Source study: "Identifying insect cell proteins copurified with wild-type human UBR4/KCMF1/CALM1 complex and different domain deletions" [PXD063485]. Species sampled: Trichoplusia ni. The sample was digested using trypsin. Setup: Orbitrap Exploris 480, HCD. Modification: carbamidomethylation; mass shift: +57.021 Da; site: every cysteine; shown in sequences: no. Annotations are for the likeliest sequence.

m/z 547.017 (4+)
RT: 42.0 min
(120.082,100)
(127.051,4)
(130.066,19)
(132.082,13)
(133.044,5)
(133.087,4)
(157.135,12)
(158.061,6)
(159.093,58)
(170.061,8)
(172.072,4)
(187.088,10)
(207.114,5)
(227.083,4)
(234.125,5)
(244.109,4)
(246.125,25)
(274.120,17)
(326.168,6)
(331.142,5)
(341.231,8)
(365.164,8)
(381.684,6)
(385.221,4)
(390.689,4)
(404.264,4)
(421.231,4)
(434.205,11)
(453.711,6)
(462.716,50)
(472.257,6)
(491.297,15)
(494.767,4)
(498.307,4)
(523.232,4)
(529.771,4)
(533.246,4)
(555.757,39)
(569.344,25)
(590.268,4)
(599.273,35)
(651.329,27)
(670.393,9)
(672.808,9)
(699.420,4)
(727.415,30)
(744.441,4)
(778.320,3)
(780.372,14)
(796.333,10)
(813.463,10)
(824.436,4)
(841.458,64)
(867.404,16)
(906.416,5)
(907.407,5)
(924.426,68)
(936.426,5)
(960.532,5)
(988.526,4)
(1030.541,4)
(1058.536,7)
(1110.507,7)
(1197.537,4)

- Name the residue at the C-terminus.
  Lysine, K.

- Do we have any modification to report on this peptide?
  No, there is none to report.

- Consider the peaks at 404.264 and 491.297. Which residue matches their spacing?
  The observed gap, 87.033, agrees with the residue mass of serine (S), 87.032.

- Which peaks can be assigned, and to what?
  404.264 y3 +TRK; 491.297 y4 +S; 651.329 y5 +C; 326.168 y5++; 780.372 y6 +E; 390.689 y6++; 867.404 y7 +S; 434.205 y7++; 924.426 y8 +G; 462.716 y8++; 1110.507 y9 +W; 555.757 y9++; 1197.537 y10 +S; 599.273 y10++; 672.808 y11++ +F; 341.231 b3 +ALR; 569.344 b5 +LD; 670.393 b6 +T; 727.415 b7 +G; 841.458 b8 +N; 421.231 b8++; 988.526 b9 +F; 494.767 b9++; 381.684 y6-H2O++; 906.416 y8-H2O; 907.407 y8-NH3; 453.711 y8-H2O++; 590.268 y10-H2O++; 824.436 b8-NH3; 1058.536 b10-NH3; 529.771 b10-NH3++; 157.135 a2; 699.420 a7; 813.463 a8; 960.532 a9; 172.072 internal-GN; 244.109 internal-WG; 246.125 internal-SW-CO; 274.120 internal-SW; 331.142 internal-SWG; 385.221 internal-RLD; 498.307 internal-LRLD; 120.082 imm. F; 133.044 imm. C(cam); 159.093 imm. W

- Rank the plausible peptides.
  ALRLDTGNFSWGSECSTRK
Confidence: confident, 99%
Other candidates: none

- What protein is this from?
  40S ribosomal protein S8 (LOC113492883, A0A7E5VDR6), residues 57 to 75 (other genes whose proteins hold it: 1).

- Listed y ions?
  y3, y4, y5, y6, y7, y8, y9, y10 and y11.